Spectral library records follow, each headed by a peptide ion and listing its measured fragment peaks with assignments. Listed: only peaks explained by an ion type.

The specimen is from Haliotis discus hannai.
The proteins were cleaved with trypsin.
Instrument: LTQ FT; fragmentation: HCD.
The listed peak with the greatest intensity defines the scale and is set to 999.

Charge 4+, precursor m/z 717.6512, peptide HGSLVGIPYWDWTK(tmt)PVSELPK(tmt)
136.076 107 = imm(Y)
159.091 371 = imm(W)
169.133 76 = PV-CO internal
195.087 86 = b2
197.128 51 = PV internal
230.170 704 = tag ion
233.128 219 = PY-CO internal
237.167 116 = y2 2+
261.123 127 = PY internal
282.119 73 = b3
376.275 484 = y1
395.206 55 = b4
413.201 54 = PVSE internal
441.301 76 = TK(tmt)-H2O internal
459.312 52 = TK(tmt) internal
466.277 44 = a5
473.328 999 = y2
494.271 81 = b5
533.282 74 = b6-H2O
551.293 221 = b6
562.229 146 = PYWD internal
586.412 58 = y3
636.382 169 = a7
645.392 47 = WTK(tmt) internal
646.363 93 = b7-H2O
664.376 302 = b7
728.959 62 = y9 2+
760.417 58 = DWTK(tmt) internal
802.486 72 = y5
821.999 53 = y10 2+
879.512 58 = y11 2+
998.607 155 = y7
ID confidence: secure

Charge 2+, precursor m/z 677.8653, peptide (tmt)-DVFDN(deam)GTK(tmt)
120.081 179 = imm(F)
230.170 999 = tag ion
345.197 510 = b1
376.275 421 = y1
416.270 137 = a2
444.265 162 = b2
477.322 59 = y2
534.344 424 = y3
563.339 36 = a3
591.333 83 = b3
649.372 166 = y4
668.857 41 = prec-H2O 2+
706.359 225 = b4
764.397 74 = y5
821.386 277 = b5
878.407 42 = b6
911.466 99 = y6
1010.534 65 = y7
ID confidence: secure